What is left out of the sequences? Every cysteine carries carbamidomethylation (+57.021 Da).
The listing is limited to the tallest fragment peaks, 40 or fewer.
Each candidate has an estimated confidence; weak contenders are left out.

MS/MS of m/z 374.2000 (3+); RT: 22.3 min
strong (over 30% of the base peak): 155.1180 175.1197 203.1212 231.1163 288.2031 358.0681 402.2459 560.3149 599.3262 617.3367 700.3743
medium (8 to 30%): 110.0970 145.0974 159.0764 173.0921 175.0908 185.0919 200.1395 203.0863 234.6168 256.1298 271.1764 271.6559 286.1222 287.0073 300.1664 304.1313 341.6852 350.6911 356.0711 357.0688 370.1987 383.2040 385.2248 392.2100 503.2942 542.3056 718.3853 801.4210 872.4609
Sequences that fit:
  VMATTGGTNLR - 90%
Mods: none
Error: +6.7 ppm
Taxon: Homo sapiens
Order not shown by the fragments: V1-M2, A3-T4
Peak assignments: 145.0974: int AT-CO | 159.0764: int TG | 173.0921: int AT | 175.0908: int MA-CO | 175.1197: y1 | 203.0863: int MA | 203.1212: a2 | 231.1163: b2 | 271.1764: y2-NH3 | 271.6559: y5-H2O++ | 286.1222: int MAT-H2O | 288.2031: y2 | 300.1664: y6-H2O++ | 304.1313: int MAT | 350.6911: y7-H2O++ | 402.2459: y3 | 503.2942: y4 | 542.3056: y5-H2O | 560.3149: y5 | 599.3262: y6-H2O | 617.3367: y6 | 700.3743: y7-H2O | 718.3853: y7 | 801.4210: y8-H2O | 872.4609: y9-H2O

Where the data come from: Source organism: Homo sapiens. Protein cleavage by trypsin. Fragmentation = HCD.